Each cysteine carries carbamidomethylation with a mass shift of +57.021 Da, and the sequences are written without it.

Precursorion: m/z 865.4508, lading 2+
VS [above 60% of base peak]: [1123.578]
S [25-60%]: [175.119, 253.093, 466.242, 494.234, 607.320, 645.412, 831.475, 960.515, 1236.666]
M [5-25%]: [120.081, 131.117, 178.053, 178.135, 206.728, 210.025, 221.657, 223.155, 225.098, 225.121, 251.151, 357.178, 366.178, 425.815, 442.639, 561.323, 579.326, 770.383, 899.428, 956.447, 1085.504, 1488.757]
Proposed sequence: LQDHLYEGEPLFLR, probability 0.99
Modifications: none
Chemical formula: C80H120N20O23
Explained intensity: 86%
Backbone bonds with an ion: 9 of 13
Observed mass: 1728.887 Da
Order not fixed by the main ion series: L1-Q2, P10-L13
Ions assigned: 1123.578 [y9], 1236.666 [y10], 645.412 [y5], 831.475 [y7], 607.320 [b5], 960.515 [y8], 494.234 [b4], 466.242 [a4], 175.119 [y1], 253.093 [int DH], 225.098 [int DH-28], 579.326 [a5], 770.383 [b6], 1085.504 [b9], 1488.757 [y12], 223.155 [int HL-28], 366.178 [int DHL], 357.178 [b3], 120.081 [Imm-F], 956.447 [b8], 899.428 [b7], 251.151 [int HL], 225.121 [b2-17]

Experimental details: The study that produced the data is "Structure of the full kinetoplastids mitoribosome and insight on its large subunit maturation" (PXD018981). Organisms in this study: Leishmania tarentolae and Trypanosoma cruzi cruzi. enzyme=trypsin. Acquired on Q Exactive with HCD.